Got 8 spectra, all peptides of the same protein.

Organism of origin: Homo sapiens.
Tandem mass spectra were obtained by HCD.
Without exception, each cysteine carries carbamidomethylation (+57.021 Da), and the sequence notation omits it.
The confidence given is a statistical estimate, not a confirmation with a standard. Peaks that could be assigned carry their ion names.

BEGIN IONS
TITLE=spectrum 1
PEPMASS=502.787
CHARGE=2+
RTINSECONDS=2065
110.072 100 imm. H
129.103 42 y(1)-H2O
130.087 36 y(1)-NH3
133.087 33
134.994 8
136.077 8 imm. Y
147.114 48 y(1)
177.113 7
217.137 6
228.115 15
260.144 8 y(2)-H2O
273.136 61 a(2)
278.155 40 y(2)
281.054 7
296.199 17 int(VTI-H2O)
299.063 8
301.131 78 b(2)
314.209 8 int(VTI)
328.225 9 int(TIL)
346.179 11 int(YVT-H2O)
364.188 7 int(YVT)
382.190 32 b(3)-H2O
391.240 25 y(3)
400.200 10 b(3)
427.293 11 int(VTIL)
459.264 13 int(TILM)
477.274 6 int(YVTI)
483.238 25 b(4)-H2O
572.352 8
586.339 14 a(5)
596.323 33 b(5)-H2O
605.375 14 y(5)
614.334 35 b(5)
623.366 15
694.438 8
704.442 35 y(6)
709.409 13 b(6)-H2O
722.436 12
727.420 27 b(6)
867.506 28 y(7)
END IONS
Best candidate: HYVTILMK - 0.99

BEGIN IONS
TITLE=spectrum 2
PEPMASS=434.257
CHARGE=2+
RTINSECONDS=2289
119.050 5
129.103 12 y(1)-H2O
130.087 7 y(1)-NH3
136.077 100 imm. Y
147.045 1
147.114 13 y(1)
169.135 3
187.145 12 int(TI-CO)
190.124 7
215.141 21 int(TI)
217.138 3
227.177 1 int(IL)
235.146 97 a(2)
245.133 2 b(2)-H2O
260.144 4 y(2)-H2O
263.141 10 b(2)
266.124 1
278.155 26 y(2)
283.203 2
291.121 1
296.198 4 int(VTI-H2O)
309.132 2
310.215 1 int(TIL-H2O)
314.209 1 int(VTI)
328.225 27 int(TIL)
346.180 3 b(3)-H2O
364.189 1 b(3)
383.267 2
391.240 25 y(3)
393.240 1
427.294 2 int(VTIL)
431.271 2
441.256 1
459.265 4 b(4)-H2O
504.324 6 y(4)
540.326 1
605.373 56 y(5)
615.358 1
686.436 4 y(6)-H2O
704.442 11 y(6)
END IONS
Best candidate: YVTILMK - 0.99

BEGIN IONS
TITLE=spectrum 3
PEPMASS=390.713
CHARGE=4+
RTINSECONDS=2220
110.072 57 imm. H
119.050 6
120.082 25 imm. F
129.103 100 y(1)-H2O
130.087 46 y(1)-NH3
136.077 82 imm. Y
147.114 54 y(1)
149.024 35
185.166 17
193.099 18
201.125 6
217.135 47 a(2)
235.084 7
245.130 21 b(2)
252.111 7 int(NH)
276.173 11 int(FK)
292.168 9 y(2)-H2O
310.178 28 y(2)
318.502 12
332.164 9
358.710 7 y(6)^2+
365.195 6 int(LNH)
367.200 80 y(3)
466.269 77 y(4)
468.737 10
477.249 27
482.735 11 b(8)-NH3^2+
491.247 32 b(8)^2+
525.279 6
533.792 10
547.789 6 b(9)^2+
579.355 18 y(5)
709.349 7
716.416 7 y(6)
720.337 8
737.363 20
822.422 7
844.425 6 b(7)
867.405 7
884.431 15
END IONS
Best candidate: PFKEDLNHLVGYK - 0.99

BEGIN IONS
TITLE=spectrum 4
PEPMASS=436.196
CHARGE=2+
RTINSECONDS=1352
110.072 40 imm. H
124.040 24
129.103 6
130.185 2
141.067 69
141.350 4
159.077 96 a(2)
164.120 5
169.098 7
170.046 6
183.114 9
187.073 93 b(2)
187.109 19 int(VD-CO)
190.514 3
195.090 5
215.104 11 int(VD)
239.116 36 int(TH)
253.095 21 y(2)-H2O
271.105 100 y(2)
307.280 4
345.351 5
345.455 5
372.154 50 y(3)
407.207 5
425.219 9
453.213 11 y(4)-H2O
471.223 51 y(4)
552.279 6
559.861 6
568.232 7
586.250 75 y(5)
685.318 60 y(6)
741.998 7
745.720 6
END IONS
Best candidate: GEVDVTHD - 0.99

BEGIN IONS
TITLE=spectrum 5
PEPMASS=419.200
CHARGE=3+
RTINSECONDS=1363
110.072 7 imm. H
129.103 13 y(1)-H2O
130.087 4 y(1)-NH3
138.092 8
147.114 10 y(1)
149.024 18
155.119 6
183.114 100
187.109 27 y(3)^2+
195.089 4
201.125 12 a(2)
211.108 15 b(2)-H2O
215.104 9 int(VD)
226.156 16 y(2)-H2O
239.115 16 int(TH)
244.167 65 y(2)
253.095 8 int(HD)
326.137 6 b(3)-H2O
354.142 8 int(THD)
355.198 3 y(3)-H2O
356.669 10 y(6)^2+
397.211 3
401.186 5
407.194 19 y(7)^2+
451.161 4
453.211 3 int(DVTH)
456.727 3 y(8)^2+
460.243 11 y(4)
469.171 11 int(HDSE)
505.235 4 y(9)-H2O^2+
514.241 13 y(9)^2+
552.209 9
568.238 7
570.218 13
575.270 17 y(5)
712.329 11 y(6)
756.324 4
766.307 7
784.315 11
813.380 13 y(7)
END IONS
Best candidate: EVDVTHDSEPK - 0.99

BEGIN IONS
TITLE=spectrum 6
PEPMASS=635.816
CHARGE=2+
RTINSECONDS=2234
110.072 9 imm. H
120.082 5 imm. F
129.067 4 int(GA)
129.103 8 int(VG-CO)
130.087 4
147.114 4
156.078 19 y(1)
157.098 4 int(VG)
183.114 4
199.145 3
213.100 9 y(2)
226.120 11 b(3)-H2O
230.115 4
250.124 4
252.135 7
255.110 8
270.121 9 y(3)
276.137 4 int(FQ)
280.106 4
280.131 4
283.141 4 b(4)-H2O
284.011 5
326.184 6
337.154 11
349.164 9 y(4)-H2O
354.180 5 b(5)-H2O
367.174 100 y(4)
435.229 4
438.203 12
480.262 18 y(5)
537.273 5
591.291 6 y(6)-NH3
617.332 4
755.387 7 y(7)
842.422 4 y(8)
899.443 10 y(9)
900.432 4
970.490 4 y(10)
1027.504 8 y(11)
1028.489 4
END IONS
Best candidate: GSVGAGSFQLPGGH - 0.99

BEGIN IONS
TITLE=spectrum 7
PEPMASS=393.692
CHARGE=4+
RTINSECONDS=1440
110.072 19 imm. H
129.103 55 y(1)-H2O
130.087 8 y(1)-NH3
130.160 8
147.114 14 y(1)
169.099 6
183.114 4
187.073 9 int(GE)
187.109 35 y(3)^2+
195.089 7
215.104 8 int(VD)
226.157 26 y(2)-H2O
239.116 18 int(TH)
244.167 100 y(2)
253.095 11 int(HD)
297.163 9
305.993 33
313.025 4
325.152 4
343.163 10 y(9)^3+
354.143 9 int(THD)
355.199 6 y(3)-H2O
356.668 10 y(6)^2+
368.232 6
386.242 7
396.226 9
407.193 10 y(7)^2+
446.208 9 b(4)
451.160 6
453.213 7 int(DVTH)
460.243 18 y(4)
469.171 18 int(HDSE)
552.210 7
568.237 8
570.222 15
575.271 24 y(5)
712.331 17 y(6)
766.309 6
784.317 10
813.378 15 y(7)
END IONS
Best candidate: MKGEVDVTHDSEPK - 0.99

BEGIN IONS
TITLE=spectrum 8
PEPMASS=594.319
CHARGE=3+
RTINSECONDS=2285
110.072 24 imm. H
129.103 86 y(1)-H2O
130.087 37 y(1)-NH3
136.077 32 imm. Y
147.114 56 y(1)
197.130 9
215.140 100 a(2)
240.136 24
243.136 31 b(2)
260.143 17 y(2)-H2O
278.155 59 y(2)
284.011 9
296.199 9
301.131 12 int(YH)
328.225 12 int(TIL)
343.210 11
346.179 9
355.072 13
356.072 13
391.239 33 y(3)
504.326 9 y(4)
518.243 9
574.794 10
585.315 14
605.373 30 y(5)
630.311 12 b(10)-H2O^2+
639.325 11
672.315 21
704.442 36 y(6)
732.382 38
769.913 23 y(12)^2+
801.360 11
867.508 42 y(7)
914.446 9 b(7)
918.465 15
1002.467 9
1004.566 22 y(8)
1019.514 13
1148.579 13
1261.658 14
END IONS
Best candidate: IEKENYHYVTILMK - 0.99

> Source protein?
Nucleotide triphosphate diphosphatase NUDT15 (NUDT15, Q9NV35).

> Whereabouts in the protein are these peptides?
GSVGAGSFQLPGGH (36-49), IEKENYHYVTILMK (85-98), HYVTILMK (91-98), YVTILMK (92-98), MKGEVDVTHDSEPK (97-110), GEVDVTHD (99-106), EVDVTHDSEPK (100-110), PFKEDLNHLVGYK (148-160).

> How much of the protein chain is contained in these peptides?
The coverage comes to 53 of 164 residues, or 32%.